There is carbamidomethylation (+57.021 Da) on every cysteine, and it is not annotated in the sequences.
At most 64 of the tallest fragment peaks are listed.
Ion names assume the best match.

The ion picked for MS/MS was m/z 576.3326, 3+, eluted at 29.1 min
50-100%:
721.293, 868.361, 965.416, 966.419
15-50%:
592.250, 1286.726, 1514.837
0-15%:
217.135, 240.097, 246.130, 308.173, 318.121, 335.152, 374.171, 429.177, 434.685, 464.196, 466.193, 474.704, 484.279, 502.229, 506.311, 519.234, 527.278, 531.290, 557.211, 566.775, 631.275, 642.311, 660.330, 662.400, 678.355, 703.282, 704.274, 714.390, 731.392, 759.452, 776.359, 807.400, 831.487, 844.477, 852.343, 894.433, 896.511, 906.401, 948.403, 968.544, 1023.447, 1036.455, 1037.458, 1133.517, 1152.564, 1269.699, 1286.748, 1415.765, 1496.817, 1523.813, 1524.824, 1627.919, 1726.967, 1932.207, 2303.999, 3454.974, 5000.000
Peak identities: 506.311 y4 | 662.400 y6 | 759.452 y7 | 896.511 y8 | 1286.726 y11 | 1415.765 y12 | 1514.837 y13 | 831.487 b7 | 968.544 b8 | 1269.699 y11-17 | 1496.817 y13-18
Proposed peptides:
  IVVEPHRHPGVFIAR - 0.99
Modified residues: none | Calculated mass: 1725.9791 Da | Error: -1.8 ppm | Explained intensity: 17% | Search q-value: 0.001 | Precursor neutral mass: 1725.976 Da | Residues the ladder does not order: I1-V2, P5-R7, G10-V11, F12-R15
Probably co-isolated: GHLIQEIVDK/2 at m/z 576.33, with 308.173 b3 | 678.355 b6 | 731.392 y6 | 844.477 y7

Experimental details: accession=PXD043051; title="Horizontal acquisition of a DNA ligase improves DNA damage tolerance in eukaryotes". The sample material stems from Adineta vaga. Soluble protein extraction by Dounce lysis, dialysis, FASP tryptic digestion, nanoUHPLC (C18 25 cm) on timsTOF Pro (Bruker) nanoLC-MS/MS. Recorded for this sample: material: whole animal soluble protein extract. The peptides come from proteins digested with trypsin. Data were collected on timsTOF Pro.